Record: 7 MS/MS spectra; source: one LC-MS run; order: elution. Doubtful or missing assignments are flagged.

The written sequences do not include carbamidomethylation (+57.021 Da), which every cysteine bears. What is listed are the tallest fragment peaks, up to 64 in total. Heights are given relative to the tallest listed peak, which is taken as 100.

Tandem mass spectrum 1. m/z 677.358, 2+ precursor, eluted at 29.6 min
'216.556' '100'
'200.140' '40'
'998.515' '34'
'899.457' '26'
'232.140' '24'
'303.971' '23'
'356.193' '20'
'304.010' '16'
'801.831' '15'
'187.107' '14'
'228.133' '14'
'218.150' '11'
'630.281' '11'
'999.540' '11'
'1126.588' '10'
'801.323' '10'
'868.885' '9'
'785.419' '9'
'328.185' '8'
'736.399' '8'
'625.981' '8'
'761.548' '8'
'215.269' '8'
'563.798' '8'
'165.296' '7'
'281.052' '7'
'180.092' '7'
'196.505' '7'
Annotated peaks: 218.150 (y2) | 785.419 (y7) | 899.457 (y8) | 998.515 (y9) | 1126.588 (y10) | 563.798 (y10^2) | 228.133 (b2) | 356.193 (b3) | 200.140 (a2)
Peptide: NLQVNSTHIEAK (prob. 0.90)

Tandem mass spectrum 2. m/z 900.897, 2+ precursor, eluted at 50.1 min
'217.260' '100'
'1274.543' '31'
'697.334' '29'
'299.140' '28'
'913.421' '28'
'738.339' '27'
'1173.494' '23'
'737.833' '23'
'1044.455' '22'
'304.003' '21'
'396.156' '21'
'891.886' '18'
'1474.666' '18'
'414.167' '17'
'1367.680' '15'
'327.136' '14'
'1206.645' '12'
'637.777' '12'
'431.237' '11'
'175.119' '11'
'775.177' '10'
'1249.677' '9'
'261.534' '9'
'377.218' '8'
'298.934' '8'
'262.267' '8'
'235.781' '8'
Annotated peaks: 175.119 (y1) | 431.237 (y3) | 697.334 (y5) | 913.421 (y7) | 1044.455 (y8) | 1173.494 (y9) | 1274.543 (y10) | 637.777 (y10^2) | 1474.666 (y12) | 737.833 (y12^2) | 327.136 (b2) | 414.167 (b3) | 396.156 (b3-18) | 299.140 (a2) | 891.886 (precursor-18^2) | 738.339 (y12^2+i)
Peptide: YYSLTEMTDHEQQR (prob. 0.99)

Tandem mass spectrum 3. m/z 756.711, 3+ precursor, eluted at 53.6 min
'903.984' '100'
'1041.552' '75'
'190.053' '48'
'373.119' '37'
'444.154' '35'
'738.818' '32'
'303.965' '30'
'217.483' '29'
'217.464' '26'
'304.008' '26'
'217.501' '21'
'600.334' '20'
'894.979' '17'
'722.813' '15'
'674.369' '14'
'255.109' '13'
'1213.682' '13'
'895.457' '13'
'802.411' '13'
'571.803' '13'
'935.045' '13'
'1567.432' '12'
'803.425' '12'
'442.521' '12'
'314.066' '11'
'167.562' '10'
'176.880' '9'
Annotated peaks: 600.334 (y6) | 1041.552 (y11) | 571.803 (y12^2) | 903.984 (y20^2) | 190.053 (b1) | 894.979 (y20-18^2) | 895.457 (y20-17^2) | 373.119 (b3-18) | 444.154 (b4-18)
Peptide: (+42.01)-M(+15.99)NSAPPAGSALATPAATTGPTTPK (prob. 0.60); or other (prob. 0.40)

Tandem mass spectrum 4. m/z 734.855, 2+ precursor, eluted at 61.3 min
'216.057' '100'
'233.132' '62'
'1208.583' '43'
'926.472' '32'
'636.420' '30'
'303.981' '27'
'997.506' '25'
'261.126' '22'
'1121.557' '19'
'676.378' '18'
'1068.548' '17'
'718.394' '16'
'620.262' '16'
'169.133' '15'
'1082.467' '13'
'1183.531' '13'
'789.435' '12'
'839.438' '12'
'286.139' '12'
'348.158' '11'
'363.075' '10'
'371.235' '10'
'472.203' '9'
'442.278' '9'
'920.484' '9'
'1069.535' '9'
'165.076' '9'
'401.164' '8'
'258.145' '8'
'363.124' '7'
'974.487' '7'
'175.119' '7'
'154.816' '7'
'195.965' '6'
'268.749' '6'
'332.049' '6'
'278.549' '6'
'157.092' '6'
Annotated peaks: 718.394 (y6) | 789.435 (y7) | 920.484 (y8) | 1121.557 (y10) | 1208.583 (y11) | 261.126 (b2) | 348.158 (b3) | 371.235 (y3-18) | 233.132 (a2)
Peptide: M(+15.99)ISSNMASLEEIK (prob. 0.90)

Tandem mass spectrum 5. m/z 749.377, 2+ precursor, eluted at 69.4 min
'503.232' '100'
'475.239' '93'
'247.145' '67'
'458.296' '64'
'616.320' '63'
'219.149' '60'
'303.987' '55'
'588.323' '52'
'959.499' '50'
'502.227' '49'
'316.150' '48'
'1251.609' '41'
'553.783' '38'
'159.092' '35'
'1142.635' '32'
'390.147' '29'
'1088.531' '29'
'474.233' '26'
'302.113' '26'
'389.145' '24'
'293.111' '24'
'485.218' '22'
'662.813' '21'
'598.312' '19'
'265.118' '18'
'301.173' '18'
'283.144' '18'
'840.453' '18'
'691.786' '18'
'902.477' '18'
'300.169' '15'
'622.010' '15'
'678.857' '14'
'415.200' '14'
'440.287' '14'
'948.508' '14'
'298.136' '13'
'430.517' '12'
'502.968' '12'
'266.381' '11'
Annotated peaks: 458.296 (y4) | 902.477 (y8) | 959.499 (y9) | 1088.531 (y10) | 1251.609 (y11) | 247.145 (b2) | 440.287 (y4-18) | 219.149 (a2)
Peptide: VFYEGTDLDPTLK (prob. 0.90)

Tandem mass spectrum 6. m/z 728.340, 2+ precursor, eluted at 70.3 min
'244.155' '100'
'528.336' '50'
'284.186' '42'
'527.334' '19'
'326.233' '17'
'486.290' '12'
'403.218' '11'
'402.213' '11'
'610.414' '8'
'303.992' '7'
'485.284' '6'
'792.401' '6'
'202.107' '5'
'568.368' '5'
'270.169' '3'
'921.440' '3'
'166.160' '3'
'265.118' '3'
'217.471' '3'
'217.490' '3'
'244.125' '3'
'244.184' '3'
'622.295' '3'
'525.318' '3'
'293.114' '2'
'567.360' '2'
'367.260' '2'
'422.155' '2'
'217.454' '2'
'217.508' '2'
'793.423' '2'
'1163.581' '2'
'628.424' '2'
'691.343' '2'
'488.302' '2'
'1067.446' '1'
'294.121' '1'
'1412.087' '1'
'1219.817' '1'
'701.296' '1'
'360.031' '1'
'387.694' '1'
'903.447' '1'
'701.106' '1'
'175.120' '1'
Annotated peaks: 175.120 (y1) | 622.295 (y5) | 792.401 (y7) | 921.440 (y8) | 1163.581 (y10) | 293.114 (b2) | 422.155 (b3) | 387.694 (y7-18^2) | 265.118 (a2)
Peptide: YEELEGLSSSWR (prob. 0.90)

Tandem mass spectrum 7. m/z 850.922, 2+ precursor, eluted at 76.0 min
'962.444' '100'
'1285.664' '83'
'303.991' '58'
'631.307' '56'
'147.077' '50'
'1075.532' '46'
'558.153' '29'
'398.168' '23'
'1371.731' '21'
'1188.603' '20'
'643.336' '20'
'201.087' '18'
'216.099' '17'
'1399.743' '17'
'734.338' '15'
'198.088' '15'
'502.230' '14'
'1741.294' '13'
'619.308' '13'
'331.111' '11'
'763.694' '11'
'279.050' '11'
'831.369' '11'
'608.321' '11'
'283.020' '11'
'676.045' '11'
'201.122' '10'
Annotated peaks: 619.308 (y5) | 734.338 (y6) | 962.444 (y8) | 1075.532 (y9) | 1188.603 (y10) | 1285.664 (y11) | 643.336 (y11^2) | 201.087 (b2) | 398.168 (b4-18) | 198.088 (internal TN-18) | 216.099 (internal TN)
Peptide: EATNPLILDDSRDEL (prob. 0.99)

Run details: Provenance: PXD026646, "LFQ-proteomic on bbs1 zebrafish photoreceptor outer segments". Source species: Danio rerio. The protease here was trypsin. MS instrument: Q Exactive HF | fragmentation: HCD.